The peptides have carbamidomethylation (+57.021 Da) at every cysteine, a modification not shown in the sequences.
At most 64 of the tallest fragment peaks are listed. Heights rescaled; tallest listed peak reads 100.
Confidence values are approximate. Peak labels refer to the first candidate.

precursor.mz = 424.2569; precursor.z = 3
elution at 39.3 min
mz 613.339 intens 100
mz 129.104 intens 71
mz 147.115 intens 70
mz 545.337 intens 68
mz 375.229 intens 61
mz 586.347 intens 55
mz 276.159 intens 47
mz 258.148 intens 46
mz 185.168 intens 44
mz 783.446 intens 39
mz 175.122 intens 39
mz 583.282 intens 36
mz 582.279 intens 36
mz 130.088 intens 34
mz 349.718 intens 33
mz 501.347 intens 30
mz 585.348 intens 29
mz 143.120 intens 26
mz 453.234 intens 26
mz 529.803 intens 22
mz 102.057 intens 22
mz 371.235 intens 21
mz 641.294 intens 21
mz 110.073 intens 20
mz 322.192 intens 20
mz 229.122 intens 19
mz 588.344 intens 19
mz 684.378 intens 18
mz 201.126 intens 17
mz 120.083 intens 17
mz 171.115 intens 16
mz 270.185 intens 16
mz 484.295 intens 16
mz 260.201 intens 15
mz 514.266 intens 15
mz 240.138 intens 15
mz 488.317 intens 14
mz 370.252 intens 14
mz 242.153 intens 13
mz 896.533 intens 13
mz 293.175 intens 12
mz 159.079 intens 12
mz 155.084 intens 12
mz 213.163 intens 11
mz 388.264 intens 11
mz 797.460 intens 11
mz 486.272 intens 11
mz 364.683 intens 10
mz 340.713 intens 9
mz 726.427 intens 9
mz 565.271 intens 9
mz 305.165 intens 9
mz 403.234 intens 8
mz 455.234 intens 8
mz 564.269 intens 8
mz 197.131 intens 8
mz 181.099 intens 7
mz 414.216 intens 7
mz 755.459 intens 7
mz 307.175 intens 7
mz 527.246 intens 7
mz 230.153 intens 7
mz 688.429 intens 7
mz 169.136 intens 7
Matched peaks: 147.115 -> y1 | 276.159 -> y2 | 375.229 -> y3 | 488.317 -> y4 | 545.337 -> y5 | 529.803 -> y9^2+ | 586.347 -> y10^2+ | 213.163 -> b2 | 484.295 -> b4 | 613.339 -> b5 | 307.175 -> b5^2+ | 726.427 -> b6 | 783.446 -> b7 | 896.533 -> b8 | 129.104 -> y1-H2O | 130.088 -> y1-NH3 | 258.148 -> y2-H2O | 185.168 -> a2 | 585.348 -> a5 | 143.120 -> internal LG-CO | 171.115 -> internal LG | 201.126 -> internal VE-CO | 229.122 -> internal VE | 270.185 -> internal GIV | 514.266 -> internal IRDE | 102.057 -> Imm-E
ID: VIRDELGIVEK
Confidence in the match: 99%
Modified residues: none; Monoisotopic mass: 1269.7293 Da; Precursor error: +15.4 ppm; Explained intensity: 61%; Backbone bonds with an ion: 9 of 10; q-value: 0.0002; Protein match: Bifunctional protein GlmU (glmU, A0AAW8R9D3); Precursor neutral mass: 1269.749 Da; Residues the ladder does not order: R3-D4

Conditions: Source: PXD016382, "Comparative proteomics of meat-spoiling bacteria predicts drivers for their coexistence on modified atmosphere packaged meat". Conditions of this sample: material: bacterial cells; medium: meat simulation medium; time: exponential growth phase. The digestion used trypsin. Precursors were fragmented using HCD; instrument: Q Exactive HF-X.